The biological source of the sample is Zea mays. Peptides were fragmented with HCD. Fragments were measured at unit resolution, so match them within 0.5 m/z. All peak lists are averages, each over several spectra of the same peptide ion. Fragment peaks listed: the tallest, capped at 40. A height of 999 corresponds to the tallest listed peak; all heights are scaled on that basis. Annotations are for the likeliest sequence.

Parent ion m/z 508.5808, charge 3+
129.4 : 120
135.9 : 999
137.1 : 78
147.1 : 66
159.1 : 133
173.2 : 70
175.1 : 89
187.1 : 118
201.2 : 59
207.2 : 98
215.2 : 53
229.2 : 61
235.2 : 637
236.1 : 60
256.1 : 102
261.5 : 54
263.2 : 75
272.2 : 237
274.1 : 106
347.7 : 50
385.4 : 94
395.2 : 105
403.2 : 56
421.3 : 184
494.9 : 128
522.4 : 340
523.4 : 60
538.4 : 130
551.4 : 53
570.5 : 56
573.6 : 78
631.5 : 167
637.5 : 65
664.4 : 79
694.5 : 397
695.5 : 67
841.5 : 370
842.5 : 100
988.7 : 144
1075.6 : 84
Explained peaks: 175.1: y1+; 272.2: y2+; 385.4: y3+; 522.4: y4+; 637.5: y5+; 694.5: y6+; 347.7: y6++; 841.5: y7+; 988.7: y8+; 494.9: y8++; 1075.6: y9+; 538.4: y9++; 631.5: y11++; 263.2: b2+; 570.5: b10++; 235.2: a2+; 421.3: y7++ or a4+; 523.4: y4+ iso1; 695.5: y6+ iso1; 842.5: y7+ iso1
Suggested sequence: YVDASFFGDHLPR (firm, 99%)
Theoretical neutral mass: 1522.7205 Da
Bonds covered: 10 of 12
Order not fixed by the main ion series: Y1-V2, D3-A4